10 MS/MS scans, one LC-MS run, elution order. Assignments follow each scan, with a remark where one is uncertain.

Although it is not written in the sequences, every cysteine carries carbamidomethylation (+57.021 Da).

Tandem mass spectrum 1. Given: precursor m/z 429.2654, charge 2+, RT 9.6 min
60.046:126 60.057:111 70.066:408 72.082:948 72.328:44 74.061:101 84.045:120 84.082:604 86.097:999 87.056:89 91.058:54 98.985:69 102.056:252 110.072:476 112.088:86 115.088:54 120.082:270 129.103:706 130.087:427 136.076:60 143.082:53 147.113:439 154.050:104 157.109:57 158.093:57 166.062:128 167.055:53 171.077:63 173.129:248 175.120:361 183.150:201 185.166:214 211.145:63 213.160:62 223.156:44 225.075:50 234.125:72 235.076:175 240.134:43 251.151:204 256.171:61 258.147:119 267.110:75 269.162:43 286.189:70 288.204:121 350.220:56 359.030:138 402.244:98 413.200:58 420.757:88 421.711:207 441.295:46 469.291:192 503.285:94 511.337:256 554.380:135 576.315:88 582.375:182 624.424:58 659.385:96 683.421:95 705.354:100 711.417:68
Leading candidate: RVNVLEK (0.35)
Neutral mass: 856.516 Da
What each peak is:
| m/z | ion |
|---|---|
| 72.082 | V immonium |
| 84.045 | E-H2O immonium |
| 84.082 | K-NH3 immonium |
| 86.097 | L/I immonium |
| 87.056 | N immonium |
| 102.056 | E immonium |
| 112.088 | R-NH3 immonium |
| 129.103 | y1-H2O |
| 130.087 | y1-NH3 |
| 147.113 | y1 |
| 258.147 | y2-H2O |
| 420.757 | prec-NH3^2 |
| 441.295 | a4 |
| 469.291 | b4 |
| 554.380 | a5 |
| 582.375 | b5 |
| 683.421 | y6-H2O |
| 711.417 | b6 |

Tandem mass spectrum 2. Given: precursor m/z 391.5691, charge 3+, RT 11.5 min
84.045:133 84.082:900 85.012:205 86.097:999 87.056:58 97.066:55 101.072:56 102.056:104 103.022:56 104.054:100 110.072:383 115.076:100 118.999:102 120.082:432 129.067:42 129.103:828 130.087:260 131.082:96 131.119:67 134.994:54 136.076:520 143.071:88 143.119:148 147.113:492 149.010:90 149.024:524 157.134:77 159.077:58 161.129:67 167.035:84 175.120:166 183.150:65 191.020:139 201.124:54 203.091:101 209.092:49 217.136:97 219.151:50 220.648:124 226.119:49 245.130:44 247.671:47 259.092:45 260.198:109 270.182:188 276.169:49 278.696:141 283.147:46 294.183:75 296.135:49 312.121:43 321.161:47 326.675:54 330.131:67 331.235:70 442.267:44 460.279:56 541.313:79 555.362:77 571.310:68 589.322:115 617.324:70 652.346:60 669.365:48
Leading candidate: KKEVVEEALK (0.95)
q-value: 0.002; Protein's organism: Kuenenia stuttgartiensis; Neutral mass: 1171.685 Da; Order not shown by the fragments: E3-V5
What each peak is:
| m/z | ion |
|---|---|
| 84.045 | E-H2O immonium |
| 84.082 | K-NH3 immonium |
| 86.097 | L/I immonium |
| 102.056 | E immonium |
| 129.103 | b2^2 |
| 130.087 | y1-NH3 |
| 147.113 | y1 |
| 260.198 | y2 |
| 312.121 | int. EEA-H2O |
| 330.131 | int. EEA |
| 331.235 | y3 |
| 442.267 | y4-H2O |
| 460.279 | y4 |
| 571.310 | y5-H2O |
| 589.322 | y5 |

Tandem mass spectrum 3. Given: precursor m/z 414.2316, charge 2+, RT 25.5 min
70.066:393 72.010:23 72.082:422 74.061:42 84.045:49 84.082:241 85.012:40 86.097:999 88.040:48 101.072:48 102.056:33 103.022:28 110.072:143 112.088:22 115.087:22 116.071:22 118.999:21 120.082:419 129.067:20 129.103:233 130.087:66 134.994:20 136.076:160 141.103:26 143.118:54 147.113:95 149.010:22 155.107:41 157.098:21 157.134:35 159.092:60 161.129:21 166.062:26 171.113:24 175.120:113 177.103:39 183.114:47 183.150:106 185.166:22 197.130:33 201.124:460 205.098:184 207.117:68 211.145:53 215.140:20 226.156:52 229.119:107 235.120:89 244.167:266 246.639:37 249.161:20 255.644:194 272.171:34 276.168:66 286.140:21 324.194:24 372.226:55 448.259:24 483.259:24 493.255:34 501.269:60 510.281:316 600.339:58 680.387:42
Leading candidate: FGLPHTR (0.65)
Neutral mass: 826.449 Da
What each peak is:
| m/z | ion |
|---|---|
| 70.066 | P immonium |
| 74.061 | T immonium |
| 86.097 | L/I immonium |
| 110.072 | H immonium |
| 112.088 | R-NH3 immonium |
| 120.082 | F immonium |
| 143.118 | int. GL-CO |
| 171.113 | int. GL |
| 175.120 | y1 |
| 177.103 | a2 |
| 183.150 | int. LP-CO |
| 205.098 | b2 |
| 211.145 | int. LP |
| 235.120 | int. PH |
| 246.639 | y4-H2O^2 |
| 255.644 | y4^2 |
| 276.168 | y2 |
| 493.255 | y4-NH3 |
| 510.281 | y4 |
| 680.387 | y6 |

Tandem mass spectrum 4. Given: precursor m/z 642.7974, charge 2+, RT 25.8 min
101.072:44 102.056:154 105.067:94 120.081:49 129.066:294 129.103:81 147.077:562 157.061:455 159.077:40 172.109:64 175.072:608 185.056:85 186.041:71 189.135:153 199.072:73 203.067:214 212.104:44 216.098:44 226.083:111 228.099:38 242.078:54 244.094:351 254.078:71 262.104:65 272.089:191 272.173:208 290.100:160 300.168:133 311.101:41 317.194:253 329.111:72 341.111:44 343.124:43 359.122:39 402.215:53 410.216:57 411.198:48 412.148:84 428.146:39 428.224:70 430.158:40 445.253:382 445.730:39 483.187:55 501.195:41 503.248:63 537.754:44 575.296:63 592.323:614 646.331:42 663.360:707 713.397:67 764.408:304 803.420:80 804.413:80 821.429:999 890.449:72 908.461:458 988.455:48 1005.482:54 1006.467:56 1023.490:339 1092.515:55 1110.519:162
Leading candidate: unknown
Neutral mass: 1283.580 Da

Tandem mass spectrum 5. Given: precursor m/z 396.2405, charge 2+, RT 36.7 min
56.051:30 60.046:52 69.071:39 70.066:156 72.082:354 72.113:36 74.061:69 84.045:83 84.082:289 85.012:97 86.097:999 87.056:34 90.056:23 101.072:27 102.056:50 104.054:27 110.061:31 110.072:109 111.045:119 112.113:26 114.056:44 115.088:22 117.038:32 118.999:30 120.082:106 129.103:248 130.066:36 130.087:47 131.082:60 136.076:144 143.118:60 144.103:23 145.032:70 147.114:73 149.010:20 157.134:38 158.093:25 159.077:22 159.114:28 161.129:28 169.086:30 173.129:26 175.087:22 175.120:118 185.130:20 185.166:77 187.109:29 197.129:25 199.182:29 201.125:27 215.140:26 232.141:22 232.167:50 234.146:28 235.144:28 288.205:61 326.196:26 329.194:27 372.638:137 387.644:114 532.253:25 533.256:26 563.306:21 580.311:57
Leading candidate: no peptide assigned
Neutral mass: 790.466 Da

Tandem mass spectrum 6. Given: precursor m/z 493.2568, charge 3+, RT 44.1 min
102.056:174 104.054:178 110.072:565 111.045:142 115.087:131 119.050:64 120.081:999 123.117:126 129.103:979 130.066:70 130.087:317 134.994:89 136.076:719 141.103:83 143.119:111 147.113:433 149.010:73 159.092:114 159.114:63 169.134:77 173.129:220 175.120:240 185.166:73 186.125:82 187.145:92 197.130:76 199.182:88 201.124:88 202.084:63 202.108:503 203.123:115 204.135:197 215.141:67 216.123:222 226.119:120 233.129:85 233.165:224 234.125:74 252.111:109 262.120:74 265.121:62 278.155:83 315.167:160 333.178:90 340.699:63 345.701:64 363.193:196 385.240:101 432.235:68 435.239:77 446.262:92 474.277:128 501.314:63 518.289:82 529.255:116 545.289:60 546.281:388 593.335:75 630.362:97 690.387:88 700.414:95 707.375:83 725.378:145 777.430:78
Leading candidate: FRQNPQNFLEGK (0.99)
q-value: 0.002; Neutral mass: 1476.749 Da; Order not shown by the fragments: F1-Q3, P5-Q6
What each peak is:
| m/z | ion |
|---|---|
| 102.056 | E immonium |
| 120.081 | F immonium |
| 129.103 | y1-H2O |
| 130.087 | y1-NH3 |
| 147.113 | y1 |
| 186.125 | y2-H2O |
| 204.135 | y2 |
| 315.167 | y3-H2O |
| 333.178 | y3 |
| 432.235 | b3 |
| 446.262 | y4 |
| 518.289 | a4 |
| 529.255 | b4-NH3 |
| 546.281 | b4 |
| 593.335 | y5 |
| 707.375 | y6 |

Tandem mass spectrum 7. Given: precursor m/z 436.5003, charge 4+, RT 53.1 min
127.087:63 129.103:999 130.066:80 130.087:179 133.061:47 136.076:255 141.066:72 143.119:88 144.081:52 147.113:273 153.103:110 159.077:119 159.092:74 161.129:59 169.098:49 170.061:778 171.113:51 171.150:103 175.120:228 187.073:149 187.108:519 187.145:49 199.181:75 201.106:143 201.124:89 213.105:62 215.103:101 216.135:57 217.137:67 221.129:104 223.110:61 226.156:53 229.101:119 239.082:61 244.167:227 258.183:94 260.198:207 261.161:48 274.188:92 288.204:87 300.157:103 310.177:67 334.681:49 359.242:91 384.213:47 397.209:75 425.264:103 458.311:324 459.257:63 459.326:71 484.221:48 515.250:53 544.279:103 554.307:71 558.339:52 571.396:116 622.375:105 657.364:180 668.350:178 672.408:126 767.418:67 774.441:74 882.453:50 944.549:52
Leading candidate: LSKPMIEGLGVKDDLK (0.85)
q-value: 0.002; Protein's organism: Kuenenia stuttgartiensis; Neutral mass: 1741.972 Da; Order not shown by the fragments: L1-S2, K3-E7, G8-L9, G10-D14
What each peak is:
| m/z | ion |
|---|---|
| 129.103 | y1-H2O |
| 130.087 | y1-NH3 |
| 147.113 | y1 |
| 201.124 | b2 |
| 260.198 | y2 |
| 774.441 | y7 |
| 944.549 | y9 |

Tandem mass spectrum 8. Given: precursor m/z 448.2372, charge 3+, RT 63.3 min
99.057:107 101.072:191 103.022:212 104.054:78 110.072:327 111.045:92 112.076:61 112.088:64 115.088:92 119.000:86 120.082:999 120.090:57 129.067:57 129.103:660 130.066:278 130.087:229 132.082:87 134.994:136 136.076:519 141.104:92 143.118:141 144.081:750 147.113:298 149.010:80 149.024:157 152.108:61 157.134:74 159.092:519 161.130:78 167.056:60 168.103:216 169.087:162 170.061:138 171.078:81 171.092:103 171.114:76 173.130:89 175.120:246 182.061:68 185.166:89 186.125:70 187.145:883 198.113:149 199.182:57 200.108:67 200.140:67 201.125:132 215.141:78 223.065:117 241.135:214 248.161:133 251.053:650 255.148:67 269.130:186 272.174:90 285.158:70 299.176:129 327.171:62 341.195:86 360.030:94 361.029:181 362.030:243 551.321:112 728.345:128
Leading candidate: TIWTIWNSHGK (0.45)
Neutral mass: 1341.690 Da
What each peak is:
| m/z | ion |
|---|---|
| 110.072 | H immonium |
| 129.103 | y1-H2O |
| 130.087 | y1-NH3 |
| 147.113 | y1 |
| 159.092 | W immonium |
| 186.125 | y2-H2O |
| 187.145 | a2 |
| 215.141 | b2 |
| 341.195 | y3 |
| 728.345 | y6 |

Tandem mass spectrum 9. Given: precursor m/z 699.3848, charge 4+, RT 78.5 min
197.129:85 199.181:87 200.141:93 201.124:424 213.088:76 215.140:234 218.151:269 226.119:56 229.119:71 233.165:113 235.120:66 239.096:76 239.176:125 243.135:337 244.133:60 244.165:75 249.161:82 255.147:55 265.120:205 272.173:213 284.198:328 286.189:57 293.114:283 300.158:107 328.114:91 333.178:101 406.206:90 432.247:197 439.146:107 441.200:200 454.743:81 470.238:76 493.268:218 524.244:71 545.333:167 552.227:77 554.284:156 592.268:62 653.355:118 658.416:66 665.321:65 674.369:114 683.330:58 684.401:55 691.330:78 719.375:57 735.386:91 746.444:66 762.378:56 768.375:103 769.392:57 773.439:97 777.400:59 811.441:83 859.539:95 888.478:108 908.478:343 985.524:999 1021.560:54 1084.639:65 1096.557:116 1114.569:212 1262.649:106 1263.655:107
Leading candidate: TVYELADKLGLAKEELLPHGHYVAK (0.60)
Neutral mass: 2793.510 Da
What each peak is:
| m/z | ion |
|---|---|
| 200.141 | y2-H2O |
| 201.124 | b2 |
| 218.151 | y2 |
| 454.743 | y8^2 |
| 674.369 | y6 |
| 908.478 | y8 |
| 1021.560 | y9 |

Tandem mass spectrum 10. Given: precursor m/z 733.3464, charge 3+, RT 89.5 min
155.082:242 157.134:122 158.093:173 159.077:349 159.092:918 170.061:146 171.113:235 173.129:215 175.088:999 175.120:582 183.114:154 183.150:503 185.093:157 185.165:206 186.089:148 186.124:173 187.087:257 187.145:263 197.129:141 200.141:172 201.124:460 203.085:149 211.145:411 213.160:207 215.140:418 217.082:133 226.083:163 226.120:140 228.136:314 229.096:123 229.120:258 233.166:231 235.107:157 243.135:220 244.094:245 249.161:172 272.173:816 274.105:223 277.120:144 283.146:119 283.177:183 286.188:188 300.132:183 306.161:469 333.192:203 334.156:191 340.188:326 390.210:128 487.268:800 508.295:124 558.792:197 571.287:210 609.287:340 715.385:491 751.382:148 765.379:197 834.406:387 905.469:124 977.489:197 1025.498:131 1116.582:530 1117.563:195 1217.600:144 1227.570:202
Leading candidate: AMNELNNAISYYDKYNFK (0.50)
Neutral mass: 2197.017 Da
What each peak is:
| m/z | ion |
|---|---|
| 175.088 | a2 |
| 203.085 | b2 |
| 571.287 | y4 |
| 977.489 | y7 |
| 1227.570 | y9 |

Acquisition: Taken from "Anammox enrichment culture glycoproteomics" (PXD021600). Species in the dataset: Candidatus Kuenenia stuttgartensis and Candidatus Brocadia sapporoensis. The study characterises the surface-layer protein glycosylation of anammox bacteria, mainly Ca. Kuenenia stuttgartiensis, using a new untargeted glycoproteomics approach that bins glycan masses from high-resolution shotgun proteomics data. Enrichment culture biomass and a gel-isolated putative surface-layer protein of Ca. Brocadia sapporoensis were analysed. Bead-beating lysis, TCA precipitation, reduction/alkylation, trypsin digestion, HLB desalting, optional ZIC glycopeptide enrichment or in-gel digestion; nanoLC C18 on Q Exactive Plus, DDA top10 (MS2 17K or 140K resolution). Digestion was done with trypsin. Peptides were fragmented with HCD.